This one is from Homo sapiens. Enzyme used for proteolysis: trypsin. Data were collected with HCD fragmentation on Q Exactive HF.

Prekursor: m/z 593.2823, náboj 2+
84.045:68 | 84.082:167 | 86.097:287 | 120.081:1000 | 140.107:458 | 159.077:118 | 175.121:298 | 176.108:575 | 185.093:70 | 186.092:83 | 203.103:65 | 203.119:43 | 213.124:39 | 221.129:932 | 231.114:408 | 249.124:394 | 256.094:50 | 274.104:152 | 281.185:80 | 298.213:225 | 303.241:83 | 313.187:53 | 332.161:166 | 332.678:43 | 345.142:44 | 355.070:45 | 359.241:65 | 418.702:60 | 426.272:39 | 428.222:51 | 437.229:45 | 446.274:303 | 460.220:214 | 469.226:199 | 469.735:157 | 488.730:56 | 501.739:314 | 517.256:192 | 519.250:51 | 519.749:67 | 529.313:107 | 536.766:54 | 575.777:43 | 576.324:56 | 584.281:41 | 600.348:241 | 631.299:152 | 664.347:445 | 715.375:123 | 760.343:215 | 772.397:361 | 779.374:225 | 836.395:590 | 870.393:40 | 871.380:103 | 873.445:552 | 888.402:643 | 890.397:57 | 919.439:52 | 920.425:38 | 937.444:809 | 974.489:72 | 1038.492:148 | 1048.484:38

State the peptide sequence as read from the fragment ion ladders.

The precursor ion at m/z 593.2823 carries charge 2+, so its neutral mass is 1184.550 Da.

Reading from the C-terminal end, the y series starts at water plus a proton (19.018):
y1 175.121: +156.103 = R
y(n) 359.241: +184.120 = maybe A + L/I; order not shown
y(n) 446.274: +87.033 = S
y(n) 664.347: +218.073 = maybe A + M(+15.99), or M + S; order not shown
y(n) 779.374: +115.027 = D
y(n) 836.395: +57.021 = G
y(n) 937.444: +101.049 = T
y(n) 1038.492: +101.048 = T
Difference between MH+ and the last y ion: 147.07 = F

These steps get as far as FTTGD<gap 218.073>S<gap 184.120>R, leaving the gaps open.

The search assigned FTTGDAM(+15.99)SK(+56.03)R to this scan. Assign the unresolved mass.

AM(+15.99) accounts for the 218.073 gap (calc. 218.073).
K(+56.03) accounts for the 184.120 gap (calc. 184.121).
The peptide's calculated mass is 1184.550 Da.

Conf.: 0.90
Interpreted peaks:
m/z 120.081: imm. F
m/z 159.077: int TG
m/z 175.121: y1+
m/z 185.093: int TT-H2O
m/z 203.103: int TT
m/z 221.129: a2+
m/z 231.114: b2-H2O+
m/z 249.124: b2+
m/z 256.094: int TGD-H2O
m/z 274.104: int TGD
m/z 332.161: b3-H2O+
m/z 332.678: y5++
m/z 345.142: int TGDA
m/z 359.241: y2+
m/z 418.702: y7++
m/z 437.229: y8-CH4SO++
m/z 446.274: y3+
m/z 460.220: y8-H2O++
m/z 469.226: y8++
m/z 519.749: y9++
m/z 529.313: y4-CH4SO+
m/z 584.281: parent-H2O++
m/z 600.348: y5-CH4SO+
m/z 664.347: y5+
m/z 715.375: y6-CH4SO+
m/z 772.397: y7-CH4SO+
m/z 779.374: y6+
m/z 836.395: y7+
m/z 873.445: y8-CH4SO+
m/z 919.439: y8-H2O+
m/z 920.425: y8-NH3+
m/z 937.444: y8+
m/z 974.489: y9-CH4SO+
m/z 1038.492: y9+